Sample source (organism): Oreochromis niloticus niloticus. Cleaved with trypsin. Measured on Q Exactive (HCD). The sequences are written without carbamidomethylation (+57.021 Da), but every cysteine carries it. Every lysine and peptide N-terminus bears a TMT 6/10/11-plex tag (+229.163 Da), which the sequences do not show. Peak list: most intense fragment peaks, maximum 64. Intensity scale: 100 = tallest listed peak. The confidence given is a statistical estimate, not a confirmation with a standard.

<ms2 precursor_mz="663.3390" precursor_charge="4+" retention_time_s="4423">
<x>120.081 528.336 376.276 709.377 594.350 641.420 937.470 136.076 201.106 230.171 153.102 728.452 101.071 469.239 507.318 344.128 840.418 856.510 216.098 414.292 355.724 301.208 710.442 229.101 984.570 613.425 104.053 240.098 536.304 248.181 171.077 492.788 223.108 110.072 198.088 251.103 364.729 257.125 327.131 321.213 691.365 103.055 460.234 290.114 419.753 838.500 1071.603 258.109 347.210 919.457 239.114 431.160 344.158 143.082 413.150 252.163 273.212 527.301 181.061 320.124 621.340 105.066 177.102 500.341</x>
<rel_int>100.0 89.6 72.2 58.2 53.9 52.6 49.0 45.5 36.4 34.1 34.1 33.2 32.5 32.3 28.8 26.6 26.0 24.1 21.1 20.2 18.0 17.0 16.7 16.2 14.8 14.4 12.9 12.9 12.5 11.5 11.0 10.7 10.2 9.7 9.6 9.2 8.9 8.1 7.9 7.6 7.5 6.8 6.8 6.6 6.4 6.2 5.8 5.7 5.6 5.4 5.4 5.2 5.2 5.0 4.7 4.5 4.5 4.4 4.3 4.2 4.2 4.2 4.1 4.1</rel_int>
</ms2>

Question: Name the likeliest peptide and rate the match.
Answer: AINISQQSTSYSGFPMDSMK, very strong

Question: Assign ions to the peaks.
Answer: 101.071 [Q immonium]; 104.053 [M immonium]; 120.081 [F immonium]; 136.076 [Y immonium]; 198.088 [int SQ-H2O]; 201.106 [int PM-CO]; 216.098 [int SQ]; 223.108 [int SY-CO]; 229.101 [int PM]; 230.171 [whole tag]; 251.103 [int SY]; 257.125 [int QQ]; 273.212 [a1]; 301.208 [b1]; 344.128 [int PMD]; 344.158 [int SQQ]; 376.276 [y1]; 414.292 [b2]; 431.160 [int PMDS]; 460.234 [y6-H2O++]; 469.239 [y6++]; 500.341 [a3]; 507.318 [y2]; 528.336 [b3]; 594.350 [y3]; 613.425 [a4]; 641.420 [b4]; 691.365 [y4-H2O]; 709.377 [y4]; 710.442 [b5-H2O]; 728.452 [b5]; 838.500 [b6-H2O]; 840.418 [y5]; 856.510 [b6]; 919.457 [y6-H2O]; 937.470 [y6]; 984.570 [b7]; 1071.603 [b8]

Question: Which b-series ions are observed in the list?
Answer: b1, b2, b3, b4, b5, b6, b7 and b8.

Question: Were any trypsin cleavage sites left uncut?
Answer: No site was missed.